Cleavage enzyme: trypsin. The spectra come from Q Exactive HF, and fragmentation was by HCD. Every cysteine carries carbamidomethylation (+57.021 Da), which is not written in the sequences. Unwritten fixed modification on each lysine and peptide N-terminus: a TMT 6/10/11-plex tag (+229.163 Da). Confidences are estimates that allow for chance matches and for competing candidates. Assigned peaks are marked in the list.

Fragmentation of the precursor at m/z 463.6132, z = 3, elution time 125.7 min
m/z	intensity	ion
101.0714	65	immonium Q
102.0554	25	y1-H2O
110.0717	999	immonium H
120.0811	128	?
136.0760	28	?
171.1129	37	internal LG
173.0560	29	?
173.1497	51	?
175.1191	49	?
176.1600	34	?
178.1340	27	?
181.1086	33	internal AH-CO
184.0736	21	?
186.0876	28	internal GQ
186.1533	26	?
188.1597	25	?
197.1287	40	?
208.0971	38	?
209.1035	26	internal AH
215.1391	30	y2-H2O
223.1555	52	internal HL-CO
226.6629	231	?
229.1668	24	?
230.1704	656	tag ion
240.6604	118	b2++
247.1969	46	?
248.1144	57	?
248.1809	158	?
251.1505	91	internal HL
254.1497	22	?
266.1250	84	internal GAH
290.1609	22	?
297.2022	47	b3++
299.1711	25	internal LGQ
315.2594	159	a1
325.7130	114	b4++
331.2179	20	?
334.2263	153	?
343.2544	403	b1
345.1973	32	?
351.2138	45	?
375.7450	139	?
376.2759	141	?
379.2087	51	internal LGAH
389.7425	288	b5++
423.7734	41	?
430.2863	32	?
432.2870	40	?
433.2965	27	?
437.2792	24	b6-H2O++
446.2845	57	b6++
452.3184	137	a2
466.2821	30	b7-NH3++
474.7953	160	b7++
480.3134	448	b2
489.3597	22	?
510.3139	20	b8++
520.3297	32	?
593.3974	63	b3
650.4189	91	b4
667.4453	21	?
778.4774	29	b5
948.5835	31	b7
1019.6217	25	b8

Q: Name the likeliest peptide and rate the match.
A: {"LHLGQLGAHLT": 0.99}

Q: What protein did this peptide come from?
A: Adenosylhomocysteinase (EHUX00137_LOCUS45828, A0A6V2YQE6), residues 478 to 488 (not unique: other genes encoding it, 2).

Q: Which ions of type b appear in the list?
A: b1, b2, b3, b4, b5, b6, b7 and b8.

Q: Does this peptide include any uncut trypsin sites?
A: No missed cleavages.